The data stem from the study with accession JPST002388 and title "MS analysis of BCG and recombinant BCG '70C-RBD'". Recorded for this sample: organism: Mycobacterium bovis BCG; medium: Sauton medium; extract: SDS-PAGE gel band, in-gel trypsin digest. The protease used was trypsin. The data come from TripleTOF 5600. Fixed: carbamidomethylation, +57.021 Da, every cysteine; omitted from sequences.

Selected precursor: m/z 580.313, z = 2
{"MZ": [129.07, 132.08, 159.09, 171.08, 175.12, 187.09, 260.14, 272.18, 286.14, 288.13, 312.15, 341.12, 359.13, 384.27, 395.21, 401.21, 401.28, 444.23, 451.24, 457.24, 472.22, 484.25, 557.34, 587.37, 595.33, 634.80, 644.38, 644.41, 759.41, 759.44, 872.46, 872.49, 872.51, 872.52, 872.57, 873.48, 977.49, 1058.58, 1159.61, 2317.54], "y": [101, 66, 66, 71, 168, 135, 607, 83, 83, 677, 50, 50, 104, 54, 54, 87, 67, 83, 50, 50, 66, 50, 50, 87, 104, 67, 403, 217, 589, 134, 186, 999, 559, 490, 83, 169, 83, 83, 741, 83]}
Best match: TWLDGWLLR
Posterior probability: 0.99
PTMs: none; Monoisotopic mass: 1158.6186 Da; Share of listed intensity explained: 61%
Explained peaks:
W immonium: 159.09
y1: 175.12
a2: 260.14
internal-LDG: 286.14
b2: 288.13
internal-DGW: 359.13
y3-NH3: 384.27
b3: 401.21
y3: 401.28
internal-WLDG: 472.22
y4: 587.37
y5: 644.38
y6: 759.41
y7: 872.49
y8: 1058.58
prec: 1159.61